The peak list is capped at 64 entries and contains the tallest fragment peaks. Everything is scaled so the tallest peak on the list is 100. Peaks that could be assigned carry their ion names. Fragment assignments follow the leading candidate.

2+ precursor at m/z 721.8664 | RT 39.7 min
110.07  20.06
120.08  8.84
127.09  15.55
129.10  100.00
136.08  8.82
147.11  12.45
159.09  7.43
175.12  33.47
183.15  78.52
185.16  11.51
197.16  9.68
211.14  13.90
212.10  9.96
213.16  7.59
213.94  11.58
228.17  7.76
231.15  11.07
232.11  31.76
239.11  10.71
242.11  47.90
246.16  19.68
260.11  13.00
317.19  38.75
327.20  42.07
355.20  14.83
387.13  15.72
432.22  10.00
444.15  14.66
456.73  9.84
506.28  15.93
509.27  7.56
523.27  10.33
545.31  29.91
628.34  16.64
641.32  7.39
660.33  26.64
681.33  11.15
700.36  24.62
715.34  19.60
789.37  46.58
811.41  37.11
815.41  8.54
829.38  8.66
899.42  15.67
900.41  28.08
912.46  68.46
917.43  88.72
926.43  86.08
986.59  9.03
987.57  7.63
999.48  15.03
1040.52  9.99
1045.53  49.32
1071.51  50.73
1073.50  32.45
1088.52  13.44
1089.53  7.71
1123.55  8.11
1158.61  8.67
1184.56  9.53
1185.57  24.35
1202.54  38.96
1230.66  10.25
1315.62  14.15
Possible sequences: unassigned

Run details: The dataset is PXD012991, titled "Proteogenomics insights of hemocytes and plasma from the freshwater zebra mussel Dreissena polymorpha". The material is from Dreissena polymorpha. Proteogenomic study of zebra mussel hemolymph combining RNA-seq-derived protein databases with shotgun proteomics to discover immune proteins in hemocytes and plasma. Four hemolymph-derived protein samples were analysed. Proteins were proteolysed with trypsin. Spectrometer: Q Exactive.